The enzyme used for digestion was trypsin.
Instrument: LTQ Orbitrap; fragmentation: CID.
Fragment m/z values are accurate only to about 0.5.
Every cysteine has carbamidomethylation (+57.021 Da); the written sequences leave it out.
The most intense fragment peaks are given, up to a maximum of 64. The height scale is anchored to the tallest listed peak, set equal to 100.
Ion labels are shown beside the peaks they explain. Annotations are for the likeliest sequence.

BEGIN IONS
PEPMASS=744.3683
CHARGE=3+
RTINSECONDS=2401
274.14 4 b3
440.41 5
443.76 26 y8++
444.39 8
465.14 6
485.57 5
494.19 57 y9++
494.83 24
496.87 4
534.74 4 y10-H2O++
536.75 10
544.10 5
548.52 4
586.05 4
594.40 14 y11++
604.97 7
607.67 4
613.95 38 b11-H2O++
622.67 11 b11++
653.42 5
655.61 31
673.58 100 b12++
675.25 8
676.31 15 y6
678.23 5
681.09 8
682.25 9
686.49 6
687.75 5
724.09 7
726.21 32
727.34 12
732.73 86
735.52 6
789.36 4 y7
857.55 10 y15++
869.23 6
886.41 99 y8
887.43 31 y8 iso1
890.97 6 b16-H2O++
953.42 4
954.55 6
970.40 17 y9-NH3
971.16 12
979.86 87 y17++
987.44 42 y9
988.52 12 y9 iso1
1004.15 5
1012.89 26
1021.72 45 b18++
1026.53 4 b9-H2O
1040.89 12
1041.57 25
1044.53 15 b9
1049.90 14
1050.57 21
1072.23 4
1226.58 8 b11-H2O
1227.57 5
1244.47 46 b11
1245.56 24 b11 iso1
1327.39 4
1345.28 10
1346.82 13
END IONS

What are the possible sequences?
DGTPFWNLLTVTPIKDDQGN
Certainty: 0.99

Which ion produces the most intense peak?
Assignment for m/z 673.58: b12++, i.e. the first 12 residues (DGTPFWNLLTVT), charge 2+.

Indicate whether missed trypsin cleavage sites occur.
Yes, 1; the enzyme did not cut after K15.